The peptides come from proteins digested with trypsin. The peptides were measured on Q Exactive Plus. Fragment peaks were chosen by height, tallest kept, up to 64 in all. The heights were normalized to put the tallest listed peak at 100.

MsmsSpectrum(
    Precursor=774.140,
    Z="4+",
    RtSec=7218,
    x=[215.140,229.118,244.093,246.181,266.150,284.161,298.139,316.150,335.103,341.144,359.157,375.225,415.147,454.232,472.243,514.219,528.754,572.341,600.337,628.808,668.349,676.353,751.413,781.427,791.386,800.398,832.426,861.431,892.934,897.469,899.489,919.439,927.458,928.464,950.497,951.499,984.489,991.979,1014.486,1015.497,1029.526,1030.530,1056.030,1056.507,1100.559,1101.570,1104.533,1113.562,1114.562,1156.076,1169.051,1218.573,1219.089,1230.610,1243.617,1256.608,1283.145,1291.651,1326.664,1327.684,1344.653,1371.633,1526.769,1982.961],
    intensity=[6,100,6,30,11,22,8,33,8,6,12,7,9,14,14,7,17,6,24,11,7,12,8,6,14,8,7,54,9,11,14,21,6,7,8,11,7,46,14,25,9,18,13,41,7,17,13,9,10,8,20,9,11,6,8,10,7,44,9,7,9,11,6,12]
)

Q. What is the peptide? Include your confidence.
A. DLSPVPSSSLKPTWNLDSLHQDSVDEVK (prob. 99%)

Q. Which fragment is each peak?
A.
229.118  b2+
244.093  QD internal
246.181  y2+
266.150  SPV-H2O internal
284.161  SPV internal
298.139  b3-H2O+
316.150  b3+
359.157  PSSS internal
375.225  y3+
472.243  y4-H2O+
528.754  y9++
600.337  PSSSLK internal
628.808  y11++
676.353  y6+
791.386  y7+
861.431  y23+++
892.934  y15++
919.439  y8+
991.979  y17++
1056.030  y18++
1056.507  y9+
1156.076  y20++
1256.608  y11+
1283.145  y23-NH3++
1291.651  y23++
1371.633  y12+
1982.961  y17+